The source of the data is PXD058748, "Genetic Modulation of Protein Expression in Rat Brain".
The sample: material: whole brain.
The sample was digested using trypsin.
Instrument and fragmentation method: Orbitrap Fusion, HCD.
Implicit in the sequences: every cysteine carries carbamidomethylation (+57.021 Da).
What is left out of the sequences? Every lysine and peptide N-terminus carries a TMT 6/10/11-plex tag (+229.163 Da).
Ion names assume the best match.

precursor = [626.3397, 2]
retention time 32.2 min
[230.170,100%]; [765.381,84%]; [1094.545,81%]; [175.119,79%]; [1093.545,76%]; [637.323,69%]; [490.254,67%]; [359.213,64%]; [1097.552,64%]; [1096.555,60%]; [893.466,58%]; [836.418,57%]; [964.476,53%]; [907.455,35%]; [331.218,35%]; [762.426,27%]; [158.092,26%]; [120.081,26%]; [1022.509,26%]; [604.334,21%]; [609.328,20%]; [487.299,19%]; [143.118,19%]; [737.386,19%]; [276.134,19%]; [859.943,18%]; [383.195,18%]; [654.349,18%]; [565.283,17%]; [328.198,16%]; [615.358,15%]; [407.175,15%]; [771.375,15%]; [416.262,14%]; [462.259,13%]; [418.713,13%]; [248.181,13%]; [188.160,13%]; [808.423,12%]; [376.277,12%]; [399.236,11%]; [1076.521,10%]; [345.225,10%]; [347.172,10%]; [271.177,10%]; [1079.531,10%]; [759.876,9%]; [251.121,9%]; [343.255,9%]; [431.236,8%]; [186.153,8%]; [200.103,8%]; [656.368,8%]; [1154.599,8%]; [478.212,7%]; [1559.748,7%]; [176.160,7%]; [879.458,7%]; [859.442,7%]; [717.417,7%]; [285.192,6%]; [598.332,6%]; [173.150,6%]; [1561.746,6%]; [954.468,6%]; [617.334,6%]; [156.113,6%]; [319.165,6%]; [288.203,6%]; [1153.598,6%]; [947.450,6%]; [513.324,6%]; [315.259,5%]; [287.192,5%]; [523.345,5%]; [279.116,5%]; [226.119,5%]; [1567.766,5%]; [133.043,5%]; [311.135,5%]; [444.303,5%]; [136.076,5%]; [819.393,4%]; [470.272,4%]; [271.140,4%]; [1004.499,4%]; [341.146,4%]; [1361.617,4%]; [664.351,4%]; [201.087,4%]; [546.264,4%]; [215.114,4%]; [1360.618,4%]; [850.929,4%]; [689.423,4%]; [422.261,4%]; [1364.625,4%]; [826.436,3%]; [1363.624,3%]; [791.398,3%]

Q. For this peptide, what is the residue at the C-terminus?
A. Arginine, R.

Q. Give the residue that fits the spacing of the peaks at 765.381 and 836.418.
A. Spacing 71.037 -> alanine (A), residue mass 71.037.

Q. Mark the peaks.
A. Imm-F (120.081); y1-NH3+ (158.092); y1+ (175.119); internal QA (200.103); whole tag (230.170); internal MF-CO (251.121); internal QAA (271.140); y2-NH3+ (271.177); internal FQ (276.134); internal MF (279.116); y2+ (288.203); y3-NH3+ (328.198); a1+ (331.218); y3+ (345.225); internal FQA (347.172); b1+ (359.213); y4-NH3+ (399.236); internal MFQ (407.175); y4+ (416.262); a2+ (462.259); y5-NH3+ (470.272); internal MFQA (478.212); y5+ (487.299); b2+ (490.254); y6-NH3+ (598.332); a3+ (609.328); y6+ (615.358); precursor-H2O++ (617.334); b3+ (637.323); a4+ (737.386); y7+ (762.426); b4+ (765.381); a5+ (808.423); b5-NH3+ (819.393); b5+ (836.418); a6+ (879.458); y8+ (893.466); b6+ (907.455); b7-NH3+ (947.450); b7+ (964.476)

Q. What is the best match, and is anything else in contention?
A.
- EMFQAAGIR	99%

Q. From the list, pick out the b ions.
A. b1, b2, b3, b4, b5, b6 and b7.